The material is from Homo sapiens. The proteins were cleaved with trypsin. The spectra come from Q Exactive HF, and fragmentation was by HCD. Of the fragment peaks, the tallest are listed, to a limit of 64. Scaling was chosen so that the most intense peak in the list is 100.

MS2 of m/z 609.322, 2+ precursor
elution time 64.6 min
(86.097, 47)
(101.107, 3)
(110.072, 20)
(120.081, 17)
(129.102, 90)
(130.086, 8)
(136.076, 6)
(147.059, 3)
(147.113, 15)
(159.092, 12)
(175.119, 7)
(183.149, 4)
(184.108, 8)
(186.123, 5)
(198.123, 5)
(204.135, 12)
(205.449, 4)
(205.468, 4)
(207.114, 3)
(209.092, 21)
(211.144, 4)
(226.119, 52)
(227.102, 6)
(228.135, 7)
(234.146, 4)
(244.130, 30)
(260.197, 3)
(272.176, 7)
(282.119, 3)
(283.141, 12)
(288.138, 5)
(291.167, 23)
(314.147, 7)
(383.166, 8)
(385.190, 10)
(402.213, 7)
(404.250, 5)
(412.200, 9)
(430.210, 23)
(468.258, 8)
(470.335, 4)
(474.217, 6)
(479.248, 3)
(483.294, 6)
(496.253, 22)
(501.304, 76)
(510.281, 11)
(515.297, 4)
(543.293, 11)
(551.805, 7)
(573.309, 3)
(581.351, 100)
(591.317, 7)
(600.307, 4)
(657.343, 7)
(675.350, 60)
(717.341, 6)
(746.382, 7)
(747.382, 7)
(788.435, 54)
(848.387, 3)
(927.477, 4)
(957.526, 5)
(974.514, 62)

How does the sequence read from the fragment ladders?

Precursor record: m/z 609.322 | charge 2+ | neutral mass 1216.629 Da.

From a start of water plus a proton (19.018), the y ions read from the C-terminal end:
y1 147.113: +128.095 = K
y2 204.135: +57.022 = G
y3 291.167: +87.032 = S
y4 404.250: +113.083 = L/I
y5 501.304: +97.054 = P
y ion 675.350: +174.046 = a gap consistent with S + S
y ion 788.435: +113.085 = L/I
y ion 974.514: +186.079 = W
From the final y ion to the full peptide (MH+): 243.12 = a gap that fits D + K, or R + S (order open)

With a proton (1.007) as the starting point, the b ladder from the N-terminus reads:
b2 244.130: +243.123 = a gap that fits D + K, or R + S (order open)
b3 430.210: +186.080 = W
b4 543.293: +113.083 = L/I
b ion 717.341: +174.048 = a gap consistent with S + S
b ion 927.477: +210.136 = a gap that fits L/I + P (order open)
The whole peptide (MH+ - H2O) lies 272.15 above the last b ion, matching an unread stretch

Reading, N- to C-terminus: [243.123]WL[174.048]PLSGK (unresolved stretches are given as masses). Read L as L or I.

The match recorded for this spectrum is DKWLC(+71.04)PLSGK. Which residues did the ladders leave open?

243.123: DK, 243.122 by calculation
174.048: C(+71.04), 174.046 by calculation
Its calculated mass is 1216.627 Da, and the precursor gives 1216.629.

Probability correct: 0.90
Fragment matches:
86.097 imm. L/I
101.107 imm. K
129.102 y1-18
130.086 y1-17
147.113 y1
159.092 imm. W
183.149 internal PL-28
186.123 y2-18
204.135 y2
211.144 internal PL
226.119 b2-18
227.102 b2-17
244.130 b2
288.138 internal LC(+71.04)
291.167 y3
385.190 internal LC(+71.04)P
402.213 a3
404.250 y4
412.200 b3-18
430.210 b3
474.217 internal WLC(+71.04)
479.248 y8-17(2+)
483.294 y5-18
501.304 y5
515.297 a4
543.293 b4
551.805 y9(2+)
657.343 y6-18
675.350 y6
717.341 b5
788.435 y7
927.477 b7
974.514 y8